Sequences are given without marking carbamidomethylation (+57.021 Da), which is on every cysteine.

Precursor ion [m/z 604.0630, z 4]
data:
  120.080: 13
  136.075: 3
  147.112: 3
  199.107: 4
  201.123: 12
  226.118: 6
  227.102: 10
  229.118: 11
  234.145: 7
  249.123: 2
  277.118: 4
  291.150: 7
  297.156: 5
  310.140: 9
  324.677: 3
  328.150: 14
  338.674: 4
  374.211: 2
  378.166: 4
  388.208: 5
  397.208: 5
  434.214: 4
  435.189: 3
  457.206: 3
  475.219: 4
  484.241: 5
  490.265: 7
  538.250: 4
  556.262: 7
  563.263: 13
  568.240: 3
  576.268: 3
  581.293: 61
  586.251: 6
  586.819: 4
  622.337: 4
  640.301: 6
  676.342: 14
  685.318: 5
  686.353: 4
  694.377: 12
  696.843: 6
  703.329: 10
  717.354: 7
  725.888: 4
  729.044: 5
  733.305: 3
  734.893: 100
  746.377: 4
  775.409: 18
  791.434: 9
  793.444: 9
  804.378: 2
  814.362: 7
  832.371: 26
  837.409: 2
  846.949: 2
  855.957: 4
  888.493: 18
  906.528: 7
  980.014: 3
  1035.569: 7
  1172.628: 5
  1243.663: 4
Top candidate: VEPETFEIPQAHEIVIPSYSK [almost certain]
Mods: none; Elemental formula: C111H169N25O35; Calculated mass: 2412.2213 Da; Precursor error: +0.7 ppm; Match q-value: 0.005; Precursor neutral mass: 2412.223 Da; Order not fixed by the main ion series: V1-E2, P3-E4, P9-Q10
Marked peaks: immonium F = 120.080, immonium Y = 136.075, y(1) = 147.112, y(3)(2+) = 199.107, a(2) = 201.123, PQ internal = 226.118, EP internal = 227.102, b(2) = 229.118, y(2) = 234.145, TF internal = 249.123, FE internal = 277.118, y(5)(2+) = 291.150, PQA internal = 297.156, PET-H2O internal = 310.140, PET internal = 328.150, ETF internal = 378.166, y(3) = 397.208, PQAH internal = 434.214, PSYS internal = 435.189, PETF internal = 475.219, y(4) = 484.241, y(13)(3+) = 490.265, b(5)-H2O = 538.250, b(5) = 556.262, y(5) = 581.293, y(10)(2+) = 586.819, y(11)(2+) = 622.337, PQAHEI internal = 676.342, b(6)-H2O = 685.318, y(6) = 694.377, b(6) = 703.329, y(13)-H2O(2+) = 725.888, y(19)(3+) = 729.044, y(13)(2+) = 734.893, y(14)(2+) = 791.434, y(7) = 793.444, a(7) = 804.378, b(7)-H2O = 814.362, b(7) = 832.371, y(15)-H2O(2+) = 846.949, y(15)(2+) = 855.957, y(8) = 906.528, y(17)(2+) = 980.014, y(9) = 1035.569, y(10) = 1172.628, y(11) = 1243.663

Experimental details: Sample: Saccharomyces cerevisiae. Conditions of this sample: material: purified SWI/SNF complex bound to nucleosomes; treatment: BS3 crosslinking; dose: 115 uM BS3; time: 2 h crosslinking. The proteins had been digested by trypsin. Acquisition details: instrument LTQ Orbitrap Elite, fragmentation HCD.